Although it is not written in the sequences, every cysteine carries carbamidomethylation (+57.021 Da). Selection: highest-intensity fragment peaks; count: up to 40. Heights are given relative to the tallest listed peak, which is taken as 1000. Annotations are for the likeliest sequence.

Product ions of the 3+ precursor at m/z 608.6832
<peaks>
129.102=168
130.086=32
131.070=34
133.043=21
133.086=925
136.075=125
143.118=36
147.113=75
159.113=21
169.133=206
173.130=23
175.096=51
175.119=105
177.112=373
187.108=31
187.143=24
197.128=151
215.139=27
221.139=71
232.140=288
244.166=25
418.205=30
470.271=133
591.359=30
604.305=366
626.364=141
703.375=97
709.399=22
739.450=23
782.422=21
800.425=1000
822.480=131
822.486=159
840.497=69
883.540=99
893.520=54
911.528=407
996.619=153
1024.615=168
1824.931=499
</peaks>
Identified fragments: 175.119 y1 +R, 232.140 y2 +G, 418.205 y4 +AD, 604.305 y6 +SV, 703.375 y7 +V, 800.425 y8 +P, 470.271 b4, 626.364 b6 +GV, 739.450 b7 +L, 840.497 b8 +T, 911.528 b9 +A, 1024.615 b10 +L, 782.422 y8-H2O, 822.486 b8-H2O, 893.520 b9-H2O, 883.540 a9, 996.619 a10, 159.113 internal-VS-CO, 169.133 internal-PV-CO, 187.108 internal-VS, 187.143 internal-LT-CO, 197.128 internal-PV, 215.139 internal-LT
Match: VRVN[Deamidated]GVLTALPVSVADGR [95%]
Chemical formula: C79H138N24O25
Precursor error: +0.7 ppm
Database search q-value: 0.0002
Protein: IgGFc-binding protein (FCGBP, Q9Y6R7)
Protein's organism: Homo sapiens
Neutral mass: 1823.028 Da
Stretches of unproven order: V1-N4, G5-V6, S13-V14, A15-D16

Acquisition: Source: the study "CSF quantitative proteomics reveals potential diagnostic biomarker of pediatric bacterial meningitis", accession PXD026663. The sample was obtained from Homo sapiens. Recorded for this sample: material: cerebrospinal fluid. The peptides come from proteins digested with trypsin. Which instrument? Q Exactive. Note that fragments of known charge are reported as if singly charged.